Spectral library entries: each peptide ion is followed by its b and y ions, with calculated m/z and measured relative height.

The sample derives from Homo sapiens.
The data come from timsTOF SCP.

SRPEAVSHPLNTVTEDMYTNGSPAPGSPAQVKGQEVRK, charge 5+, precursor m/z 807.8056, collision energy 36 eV
mz 402.28 abund 33 (y3); mz 432.72 abund 63 (b8²⁺); mz 470.24 abund 22 (b4); mz 531.32 abund 40 (y4)
mz 536.32 abund 33 (y9²⁺); mz 537.79 abund 69 (b10²⁺); mz 541.27 abund 31 (b5); mz 594.81 abund 57 (b11²⁺)
mz 620.36 abund 53 (y11²⁺); mz 640.34 abund 33 (b6); mz 645.33 abund 40 (b12²⁺); mz 663.88 abund 50 (y12²⁺)
mz 692.39 abund 57 (y13²⁺); mz 694.87 abund 36 (b13²⁺); mz 716.40 abund 19 (y6); mz 727.37 abund 34 (b7)
mz 740.92 abund 72 (y14²⁺); mz 745.39 abund 46 (b14²⁺); mz 776.43 abund 81 (y15²⁺); mz 824.96 abund 100 (y16²⁺)
mz 844.50 abund 39 (y7); mz 864.43 abund 29 (b8); mz 867.43 abund 100 (b16²⁺); mz 868.48 abund 8 (y17²⁺)
mz 896.99 abund 36 (y18²⁺); mz 932.95 abund 60 (b17²⁺); mz 943.57 abund 35 (y8); mz 961.48 abund 45 (b9)
mz 1071.63 abund 32 (y9); mz 1086.06 abund 39 (y21²⁺); mz 1239.72 abund 7 (y11); mz 1326.75 abund 31 (y12)

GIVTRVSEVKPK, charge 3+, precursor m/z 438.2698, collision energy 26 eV
mz 244.17 abund 100 (y2); mz 357.22 abund 37 (b7²⁺); mz 372.26 abund 53 (y3); mz 471.33 abund 43 (y4)
mz 471.79 abund 41 (y8²⁺); mz 522.31 abund 33 (y9²⁺); mz 527.33 abund 20 (b5); mz 571.85 abund 82 (y10²⁺)
mz 583.85 abund 35 (b11²⁺); mz 600.37 abund 5 (y5); mz 687.40 abund 5 (y6); mz 713.43 abund 11 (b7)
mz 786.47 abund 23 (y7)

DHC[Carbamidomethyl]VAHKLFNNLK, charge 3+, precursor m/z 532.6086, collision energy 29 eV
mz 253.09 abund 80 (b2); mz 374.24 abund 22 (y3); mz 413.12 abund 29 (b3); mz 424.70 abund 57 (b7²⁺)
mz 438.77 abund 88 (y7²⁺); mz 481.24 abund 90 (b8²⁺); mz 507.30 abund 39 (y8²⁺); mz 512.19 abund 56 (b4)
mz 583.23 abund 56 (b5); mz 592.35 abund 71 (y10²⁺); mz 635.35 abund 40 (y5); mz 672.37 abund 69 (y11²⁺)
mz 720.29 abund 43 (b6); mz 725.36 abund 100 (b12²⁺); mz 748.44 abund 63 (y6); mz 848.38 abund 34 (b7)
mz 876.53 abund 46 (y7)

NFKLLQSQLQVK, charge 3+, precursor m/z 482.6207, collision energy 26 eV
mz 246.18 abund 72 (y2); mz 262.12 abund 57 (b2); mz 372.72 abund 73 (b6²⁺); mz 374.24 abund 26 (y3)
mz 390.21 abund 89 (b3); mz 416.24 abund 100 (b7²⁺); mz 487.32 abund 69 (y4); mz 503.30 abund 73 (b4)
mz 528.82 abund 69 (y9²⁺); mz 615.38 abund 48 (y5); mz 616.38 abund 47 (b5); mz 666.41 abund 59 (y11²⁺)
mz 702.41 abund 74 (y6); mz 830.47 abund 49 (y7); mz 943.56 abund 30 (y8); mz 959.53 abund 88 (b8)

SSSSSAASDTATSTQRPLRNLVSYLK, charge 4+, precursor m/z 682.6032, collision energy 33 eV
mz 260.20 abund 70 (y2); mz 349.14 abund 60 (b4); mz 423.26 abund 49 (y3); mz 436.17 abund 32 (b5)
mz 507.20 abund 57 (b6); mz 510.29 abund 26 (y4); mz 609.36 abund 65 (y5); mz 743.95 abund 59 (y12²⁺)
mz 836.49 abund 43 (y7); mz 837.99 abund 76 (y14²⁺); mz 888.51 abund 100 (y15²⁺); mz 924.03 abund 51 (y16²⁺)
mz 992.59 abund 49 (y8); mz 1075.58 abund 53 (y19²⁺); mz 1111.10 abund 51 (y20²⁺)